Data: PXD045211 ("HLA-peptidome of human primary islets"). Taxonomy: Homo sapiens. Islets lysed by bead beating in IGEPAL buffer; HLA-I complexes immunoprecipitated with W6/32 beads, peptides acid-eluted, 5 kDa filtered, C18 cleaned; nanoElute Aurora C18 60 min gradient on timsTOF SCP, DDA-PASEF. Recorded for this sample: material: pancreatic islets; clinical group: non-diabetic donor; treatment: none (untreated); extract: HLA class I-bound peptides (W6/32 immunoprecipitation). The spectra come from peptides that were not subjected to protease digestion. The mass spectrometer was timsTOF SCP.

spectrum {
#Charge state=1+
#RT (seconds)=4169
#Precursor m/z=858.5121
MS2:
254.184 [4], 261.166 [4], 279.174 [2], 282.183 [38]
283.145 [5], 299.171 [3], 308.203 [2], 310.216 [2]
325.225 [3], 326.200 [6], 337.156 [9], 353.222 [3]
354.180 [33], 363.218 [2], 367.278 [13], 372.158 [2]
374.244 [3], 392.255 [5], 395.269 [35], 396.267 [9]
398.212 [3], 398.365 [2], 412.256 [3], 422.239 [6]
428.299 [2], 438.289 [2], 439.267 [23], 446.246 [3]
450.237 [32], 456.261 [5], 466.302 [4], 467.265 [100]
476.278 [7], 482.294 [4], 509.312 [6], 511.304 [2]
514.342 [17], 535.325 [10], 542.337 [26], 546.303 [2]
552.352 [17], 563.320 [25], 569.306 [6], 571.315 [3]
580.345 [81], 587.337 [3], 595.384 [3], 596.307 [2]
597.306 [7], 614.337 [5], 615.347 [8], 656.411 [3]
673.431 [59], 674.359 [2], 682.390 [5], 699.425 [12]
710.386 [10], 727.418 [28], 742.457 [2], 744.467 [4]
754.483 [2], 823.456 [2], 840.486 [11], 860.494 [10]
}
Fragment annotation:
279.174	y2
392.255	y3
673.431	y6
744.467	y7
283.145	b3
354.180	b4
467.265	b5
580.345	b6
727.418	b7
261.166	y2-H2O
374.244	y3-H2O
337.156	b4-NH3
450.237	b5-NH3
563.320	b6-NH3
710.386	b7-NH3
439.267	a5
552.352	a6
699.425	a7
840.486	p-H2O
282.183	int PAI
353.222	int APAI
395.269	int PAII
542.337	int PAIIF
396.267	int PAII M+1
What it could be:
#1 NAPAIIFI	0.99
Modified residues: none | Calculated monoisotopic mass: 857.5011 Da | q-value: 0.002 | Neutral mass: 857.505 Da